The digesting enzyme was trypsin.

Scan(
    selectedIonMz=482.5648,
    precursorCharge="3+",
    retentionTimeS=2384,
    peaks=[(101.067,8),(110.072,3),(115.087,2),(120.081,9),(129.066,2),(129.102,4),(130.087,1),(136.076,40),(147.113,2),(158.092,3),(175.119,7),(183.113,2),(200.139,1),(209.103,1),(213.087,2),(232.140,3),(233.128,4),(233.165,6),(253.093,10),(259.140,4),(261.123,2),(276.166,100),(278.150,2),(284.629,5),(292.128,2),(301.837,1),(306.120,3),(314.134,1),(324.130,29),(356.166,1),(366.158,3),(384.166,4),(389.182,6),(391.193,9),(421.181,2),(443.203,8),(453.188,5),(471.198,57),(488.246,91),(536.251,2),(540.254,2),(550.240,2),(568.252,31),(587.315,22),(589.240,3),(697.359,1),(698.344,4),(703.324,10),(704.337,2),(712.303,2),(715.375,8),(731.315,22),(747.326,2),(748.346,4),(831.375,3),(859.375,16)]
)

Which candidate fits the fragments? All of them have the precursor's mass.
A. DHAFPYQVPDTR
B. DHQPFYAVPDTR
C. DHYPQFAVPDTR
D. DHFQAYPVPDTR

Option A. The number of matched b and y ions is 14 for A, 7 for B, 7 for C and 7 for D.

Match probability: 0.99
Peaks accounted for:
  110.07 Imm-H
  120.08 Imm-F
  136.08 Imm-Y
  158.09 y1-NH3
  175.12 y1
  209.10 int(HA)
  213.09 int(PD)
  233.13 int(PY-CO)
  253.09 b2
  259.14 y2-NH3
  261.12 int(PY)
  276.17 y2
  284.63 b5++
  292.13 int(YQ)
  306.12 b3-H2O
  314.13 int(PDT)
  324.13 b3
  366.16 b6++
  389.18 int(PYQ)
  391.19 y3
  421.18 b7-H2O++
  443.20 a4
  453.19 b4-H2O
  471.20 b4
  488.25 y4
  536.25 int(FPYQ)
  540.25 a5
  550.24 b5-H2O
  568.25 b5
  587.32 y5
  697.36 y6-H2O
  698.34 y6-NH3
  703.32 a6
  715.38 y6
  731.32 b6
  831.38 a7
  859.38 b7